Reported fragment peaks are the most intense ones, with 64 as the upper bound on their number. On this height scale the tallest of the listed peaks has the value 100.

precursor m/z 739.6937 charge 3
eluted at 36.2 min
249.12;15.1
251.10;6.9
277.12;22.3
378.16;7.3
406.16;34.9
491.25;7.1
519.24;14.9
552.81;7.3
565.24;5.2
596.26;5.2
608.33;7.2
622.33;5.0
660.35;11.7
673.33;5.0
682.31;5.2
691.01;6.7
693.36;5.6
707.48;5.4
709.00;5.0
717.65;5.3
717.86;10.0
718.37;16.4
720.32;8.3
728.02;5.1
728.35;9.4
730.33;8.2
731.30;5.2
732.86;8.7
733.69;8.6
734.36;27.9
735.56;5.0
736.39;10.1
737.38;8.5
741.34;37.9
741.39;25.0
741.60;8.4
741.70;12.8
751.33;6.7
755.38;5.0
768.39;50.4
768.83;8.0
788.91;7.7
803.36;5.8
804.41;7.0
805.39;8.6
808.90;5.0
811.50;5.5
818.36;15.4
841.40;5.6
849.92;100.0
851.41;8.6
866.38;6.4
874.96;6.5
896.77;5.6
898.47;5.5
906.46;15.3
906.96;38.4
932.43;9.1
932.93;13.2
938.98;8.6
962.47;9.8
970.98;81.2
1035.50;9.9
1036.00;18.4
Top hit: FEELYTDSQLKIDM[Oxidation]IAER, very high, 99%
Modifications: oxidation on M14
Molecular formula: C97H153N23O34S
Share of listed intensity explained: 56%
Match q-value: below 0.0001
Matched peaks: 552.81 = y9²⁺, 660.35 = y11²⁺, 717.86 = y12²⁺, 768.39 = y13²⁺, 849.92 = y14²⁺, 906.46 = y15²⁺, 970.98 = y16²⁺, 1035.50 = y17²⁺, 277.12 = b2, 406.16 = b3, 519.24 = b4, 682.31 = b5, 734.36 = b12²⁺, 608.33 = y10-NH3²⁺, 736.39 = y13-CH4SO²⁺, 841.40 = y14-NH3²⁺, 938.98 = y16-CH4SO²⁺, 962.47 = y16-NH3²⁺, 249.12 = a2, 378.16 = a3, 491.25 = a4, 733.69 = precursor-H2O³⁺, 1036.00 = y17²⁺ isotope

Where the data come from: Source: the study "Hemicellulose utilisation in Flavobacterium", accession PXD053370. The sample was obtained from Flavobacterium sp. F52. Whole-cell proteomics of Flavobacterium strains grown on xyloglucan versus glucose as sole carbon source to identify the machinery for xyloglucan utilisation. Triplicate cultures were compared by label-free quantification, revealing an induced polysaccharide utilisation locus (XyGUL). Sample details: material: whole cells; medium: minimal A medium with glucose. Digest: trypsin. Instrument: Orbitrap Fusion.